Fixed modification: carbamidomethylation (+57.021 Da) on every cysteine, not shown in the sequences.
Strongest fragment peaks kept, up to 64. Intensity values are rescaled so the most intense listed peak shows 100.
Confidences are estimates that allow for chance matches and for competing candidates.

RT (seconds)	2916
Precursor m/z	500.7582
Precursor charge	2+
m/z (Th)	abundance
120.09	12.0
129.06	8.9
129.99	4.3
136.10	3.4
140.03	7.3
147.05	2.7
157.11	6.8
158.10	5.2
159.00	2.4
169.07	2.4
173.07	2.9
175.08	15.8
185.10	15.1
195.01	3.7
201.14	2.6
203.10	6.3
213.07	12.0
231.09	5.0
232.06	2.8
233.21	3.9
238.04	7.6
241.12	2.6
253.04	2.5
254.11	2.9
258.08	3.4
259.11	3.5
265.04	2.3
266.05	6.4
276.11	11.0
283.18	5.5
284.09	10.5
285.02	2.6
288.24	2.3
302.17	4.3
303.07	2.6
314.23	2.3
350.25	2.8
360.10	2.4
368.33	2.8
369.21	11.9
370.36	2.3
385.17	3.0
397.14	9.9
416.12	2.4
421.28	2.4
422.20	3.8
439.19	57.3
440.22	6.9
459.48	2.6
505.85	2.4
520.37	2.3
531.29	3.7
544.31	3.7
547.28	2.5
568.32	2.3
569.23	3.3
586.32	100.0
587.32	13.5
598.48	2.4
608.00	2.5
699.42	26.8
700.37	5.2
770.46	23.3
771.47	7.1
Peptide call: ETALFYTR (prob. 0.99)
Mods: none | Theoretical neutral mass: 999.5025 Da | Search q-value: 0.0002 | Observed mass: 999.502 Da | Order not shown by the fragments: E1-T2
Fragment assignments: 586.32 (y4), 439.19 (y3), 699.42 (y5), 770.46 (y6), 175.08 (y1), 587.32 (y4+i), 213.07 (b2-H2O), 120.09 (F immonium), 276.11 (y2), 284.09 (b3-H2O), 397.14 (b4-H2O), 771.47 (y6+i), 440.22 (y3+i), 157.11 (y1-H2O), 203.10 (a2), 700.37 (y5+i), 231.09 (b2), 302.17 (b3), 422.20 (y3-NH3), 544.31 (b5-H2O), 259.11 (y2-NH3), 136.10 (Y immonium), 569.23 (y4-NH3), 568.32 (y4-H2O)

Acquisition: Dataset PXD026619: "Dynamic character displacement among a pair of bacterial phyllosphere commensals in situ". Species listed for the study: Rhizobium sp. Leaf68 and Sphingomonas sp. Leaf257. For digestion, trypsin was used. Acquisition details: instrument Orbitrap Fusion, fragmentation HCD. Fragment masses are of low resolution, good to about 0.5 m/z.